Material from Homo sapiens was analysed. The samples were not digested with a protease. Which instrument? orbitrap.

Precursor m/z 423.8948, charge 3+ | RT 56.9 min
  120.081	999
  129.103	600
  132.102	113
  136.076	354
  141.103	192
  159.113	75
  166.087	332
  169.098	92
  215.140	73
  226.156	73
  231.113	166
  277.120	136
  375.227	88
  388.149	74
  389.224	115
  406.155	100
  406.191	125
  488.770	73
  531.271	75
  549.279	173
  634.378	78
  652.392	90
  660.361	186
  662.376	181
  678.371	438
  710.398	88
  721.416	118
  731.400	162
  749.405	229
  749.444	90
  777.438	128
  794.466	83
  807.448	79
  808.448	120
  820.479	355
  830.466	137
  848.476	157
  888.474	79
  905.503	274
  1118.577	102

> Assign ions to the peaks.
  120.081 immonium F
  141.103 a2+
  166.087 y1+
  169.098 b2+
  277.120 y2-NH3+
  488.770 b9++
  634.378 a6+
  662.376 b6+
  678.371 internal PSLRHS
  721.416 a7+
  731.400 b7-H2O+
  749.405 b7+
  820.479 a8+
  830.466 b8-H2O+
  848.476 b8+

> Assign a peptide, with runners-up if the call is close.
APSLRHSVQQF - 0.99

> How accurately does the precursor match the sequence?
Against the calculated m/z of 423.8948, the error is 0.0 ppm.